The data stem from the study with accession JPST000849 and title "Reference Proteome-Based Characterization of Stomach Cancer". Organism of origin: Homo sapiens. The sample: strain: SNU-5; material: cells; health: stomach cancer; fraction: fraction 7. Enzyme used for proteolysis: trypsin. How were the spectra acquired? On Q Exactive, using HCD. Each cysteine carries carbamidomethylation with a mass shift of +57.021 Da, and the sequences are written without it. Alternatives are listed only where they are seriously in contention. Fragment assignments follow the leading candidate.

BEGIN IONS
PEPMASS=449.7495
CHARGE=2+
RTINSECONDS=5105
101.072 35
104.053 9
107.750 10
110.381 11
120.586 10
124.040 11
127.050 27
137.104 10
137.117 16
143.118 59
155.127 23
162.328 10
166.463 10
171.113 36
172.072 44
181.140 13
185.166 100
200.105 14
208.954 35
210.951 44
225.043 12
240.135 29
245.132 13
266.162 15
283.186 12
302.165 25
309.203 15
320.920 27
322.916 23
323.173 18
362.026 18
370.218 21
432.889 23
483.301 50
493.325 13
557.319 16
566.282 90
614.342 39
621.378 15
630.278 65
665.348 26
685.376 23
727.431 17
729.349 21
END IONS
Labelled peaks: immonium Q 101.072 | immonium M 104.053 | y1-H2O 137.117 | y1 155.127 | b2 172.072 | y2-NH3 266.162 | y2 283.186 | y3 370.218 | y4 483.301 | y5 614.342 | y6 727.431
ID: GNIMLSQK[+8.0142] [0.99]
Formula: C31[13C]6H67N9[15N]2O12S | Calculated monoisotopic mass: 897.4833 Da | Share of listed intensity explained: 24% | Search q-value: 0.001 | From protein: Peroxisomal multifunctional enzyme type 2 (HSD17B4, P51659) | Protein positions: 718-725 | Taxon: Homo sapiens | Neutral mass: 897.484 Da